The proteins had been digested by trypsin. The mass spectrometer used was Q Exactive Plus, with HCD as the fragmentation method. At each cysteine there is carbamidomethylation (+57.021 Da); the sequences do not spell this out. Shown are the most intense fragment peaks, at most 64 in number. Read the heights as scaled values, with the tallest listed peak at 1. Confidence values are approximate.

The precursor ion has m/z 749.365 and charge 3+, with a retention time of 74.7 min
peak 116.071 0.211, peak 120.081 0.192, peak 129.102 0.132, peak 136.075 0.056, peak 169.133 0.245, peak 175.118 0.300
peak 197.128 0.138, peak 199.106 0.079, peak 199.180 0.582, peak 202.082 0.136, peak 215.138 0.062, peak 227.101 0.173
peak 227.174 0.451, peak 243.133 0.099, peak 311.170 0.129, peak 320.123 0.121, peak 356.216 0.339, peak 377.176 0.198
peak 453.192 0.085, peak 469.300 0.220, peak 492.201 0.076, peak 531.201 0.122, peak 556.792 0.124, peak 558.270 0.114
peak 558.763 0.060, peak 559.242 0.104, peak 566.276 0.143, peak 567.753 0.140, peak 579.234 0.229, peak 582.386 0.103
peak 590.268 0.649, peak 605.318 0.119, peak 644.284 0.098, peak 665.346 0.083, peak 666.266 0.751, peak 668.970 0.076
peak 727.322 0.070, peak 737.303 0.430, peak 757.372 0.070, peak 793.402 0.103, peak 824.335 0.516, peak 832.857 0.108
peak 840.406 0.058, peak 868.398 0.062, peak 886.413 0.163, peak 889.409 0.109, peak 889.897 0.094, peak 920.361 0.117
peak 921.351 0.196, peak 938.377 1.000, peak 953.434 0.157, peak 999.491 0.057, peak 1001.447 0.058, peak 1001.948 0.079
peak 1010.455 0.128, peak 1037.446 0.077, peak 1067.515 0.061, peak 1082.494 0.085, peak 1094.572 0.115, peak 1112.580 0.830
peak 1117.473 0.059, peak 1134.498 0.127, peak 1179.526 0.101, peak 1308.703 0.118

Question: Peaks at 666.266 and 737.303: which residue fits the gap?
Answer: A gap of 71.037 fits alanine (A), residue mass 71.037.

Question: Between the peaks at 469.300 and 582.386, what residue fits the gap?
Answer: The gap is 113.086, which matches leucine or isoleucine (L/I), residue mass 113.084.

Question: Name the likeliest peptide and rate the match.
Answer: ILELLKDDGDPVNSASSDSDR - very high, 99%

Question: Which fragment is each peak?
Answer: 938.38: y9, 1112.58: b10, 666.27: y6, 199.18: a2, 824.34: y8, 227.17: b2, 737.30: y7, 356.22: b3, 175.12: y1, 169.13: internal-PV-CO, 579.23: y5, 469.30: b4, 377.18: y3, 921.35: y9-NH3, 567.75: y11(2+), 197.13: internal-PV, 202.08: internal-NS, 311.17: internal-PVN, 1010.46: y19(2+), 1134.50: y11, 556.79: b10(2+), 605.32: b11(2+), 1308.70: b12, 920.36: y9-H2O, 1094.57: b10-H2O, 832.86: y16(2+), 559.24: y11-NH3(2+), 582.39: b5, 243.13: internal-LE, 1001.95: y19-NH3(2+), 1037.45: y10, 492.20: y4, 215.14: internal-LE-CO, 1117.47: y11-NH3, 1001.45: y19-H2O(2+)

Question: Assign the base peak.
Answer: The ion at m/z 938.377 is y9, corresponding to the last 9 residues (NSASSDSDR), charge 1+.